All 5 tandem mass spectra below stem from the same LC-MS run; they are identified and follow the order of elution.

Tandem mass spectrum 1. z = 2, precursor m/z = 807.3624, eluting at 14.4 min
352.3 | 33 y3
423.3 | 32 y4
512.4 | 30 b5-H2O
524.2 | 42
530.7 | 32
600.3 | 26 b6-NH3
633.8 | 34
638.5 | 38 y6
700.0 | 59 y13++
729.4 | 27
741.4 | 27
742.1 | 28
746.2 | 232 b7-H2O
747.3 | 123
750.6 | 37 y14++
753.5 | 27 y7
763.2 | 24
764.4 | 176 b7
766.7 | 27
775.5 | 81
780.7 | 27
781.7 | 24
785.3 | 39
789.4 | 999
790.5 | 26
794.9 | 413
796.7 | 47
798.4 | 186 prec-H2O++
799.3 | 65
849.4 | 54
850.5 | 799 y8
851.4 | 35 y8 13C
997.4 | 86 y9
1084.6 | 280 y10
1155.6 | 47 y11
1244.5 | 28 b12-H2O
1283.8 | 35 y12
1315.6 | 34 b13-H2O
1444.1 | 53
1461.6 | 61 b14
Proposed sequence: NTDQASM[+15.9949]PDNTAAQK[+6.0201] (99%)
Neutral mass: 1612.710 Da

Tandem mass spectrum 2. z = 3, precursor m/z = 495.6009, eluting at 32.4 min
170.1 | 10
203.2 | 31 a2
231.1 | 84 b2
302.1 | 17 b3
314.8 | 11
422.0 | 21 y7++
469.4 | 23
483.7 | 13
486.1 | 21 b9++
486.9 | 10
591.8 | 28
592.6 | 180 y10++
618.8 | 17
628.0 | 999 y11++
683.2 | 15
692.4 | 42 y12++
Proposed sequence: TEAPEDVDLDLK[+6.0201]K[+6.0201] (90%)
Neutral mass: 1483.781 Da

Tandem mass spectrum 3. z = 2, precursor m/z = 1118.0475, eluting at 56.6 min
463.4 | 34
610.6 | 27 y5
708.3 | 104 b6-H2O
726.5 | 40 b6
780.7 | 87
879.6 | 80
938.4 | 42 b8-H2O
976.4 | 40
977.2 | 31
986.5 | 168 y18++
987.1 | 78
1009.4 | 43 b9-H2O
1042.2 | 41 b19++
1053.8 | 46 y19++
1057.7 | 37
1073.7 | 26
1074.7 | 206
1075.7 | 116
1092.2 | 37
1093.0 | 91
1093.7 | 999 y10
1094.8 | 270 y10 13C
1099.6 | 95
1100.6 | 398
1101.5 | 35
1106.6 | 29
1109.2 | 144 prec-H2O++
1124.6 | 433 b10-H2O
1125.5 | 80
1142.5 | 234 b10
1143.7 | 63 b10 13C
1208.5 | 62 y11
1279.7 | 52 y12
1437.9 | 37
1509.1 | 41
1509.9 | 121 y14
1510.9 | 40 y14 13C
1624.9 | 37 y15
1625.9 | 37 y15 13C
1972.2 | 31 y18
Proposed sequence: EK[+6.0201]PSYDTEADPSEGLMNVLK[+6.0201] (99%)
Neutral mass: 2234.080 Da

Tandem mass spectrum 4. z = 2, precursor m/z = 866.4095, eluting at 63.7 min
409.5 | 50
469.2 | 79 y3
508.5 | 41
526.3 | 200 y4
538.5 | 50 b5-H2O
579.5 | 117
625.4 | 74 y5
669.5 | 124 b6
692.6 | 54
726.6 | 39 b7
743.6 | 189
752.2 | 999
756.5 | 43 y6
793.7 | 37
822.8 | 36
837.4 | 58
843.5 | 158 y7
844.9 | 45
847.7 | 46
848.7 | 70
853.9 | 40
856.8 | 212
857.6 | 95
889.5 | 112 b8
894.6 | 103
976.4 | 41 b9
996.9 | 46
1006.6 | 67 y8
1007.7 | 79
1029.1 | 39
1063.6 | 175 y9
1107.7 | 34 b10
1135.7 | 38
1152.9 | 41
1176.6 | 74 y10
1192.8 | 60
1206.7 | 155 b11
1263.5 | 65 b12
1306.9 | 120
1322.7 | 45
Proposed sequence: DPETLLGYSMVGC[+57.0215]QR[+6.0201] (99%)
Neutral mass: 1730.804 Da

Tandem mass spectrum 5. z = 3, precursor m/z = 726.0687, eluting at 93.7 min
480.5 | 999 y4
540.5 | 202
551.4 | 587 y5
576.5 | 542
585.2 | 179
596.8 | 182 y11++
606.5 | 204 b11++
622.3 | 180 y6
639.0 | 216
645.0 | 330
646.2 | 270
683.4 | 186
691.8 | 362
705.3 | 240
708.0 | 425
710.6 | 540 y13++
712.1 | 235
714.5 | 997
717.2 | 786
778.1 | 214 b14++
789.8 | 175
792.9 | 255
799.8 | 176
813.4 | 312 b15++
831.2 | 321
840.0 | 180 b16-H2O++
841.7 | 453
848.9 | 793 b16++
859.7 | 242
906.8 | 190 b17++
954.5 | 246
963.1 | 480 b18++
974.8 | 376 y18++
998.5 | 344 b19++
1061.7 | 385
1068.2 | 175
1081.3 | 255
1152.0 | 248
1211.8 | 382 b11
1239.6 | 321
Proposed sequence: VETLSQVEVILQQSAADIAR[+6.0201] (90%)
Neutral mass: 2175.184 Da

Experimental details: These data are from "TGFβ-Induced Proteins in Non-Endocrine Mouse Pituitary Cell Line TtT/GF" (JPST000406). Organism: Mus musculus. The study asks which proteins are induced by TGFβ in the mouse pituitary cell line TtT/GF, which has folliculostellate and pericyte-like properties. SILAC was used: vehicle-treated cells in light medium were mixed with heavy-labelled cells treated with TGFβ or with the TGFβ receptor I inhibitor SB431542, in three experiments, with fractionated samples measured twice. Experimental condition: strain: TtT/GF; material: cultured cells; silac mix: vehicle (light) and TGFβ (heavy); fraction: fraction 2. The proteins were cleaved with trypsin. Measurements were performed with LTQ Orbitrap as the instrument. Expect fragment mass errors of up to 0.5 m/z.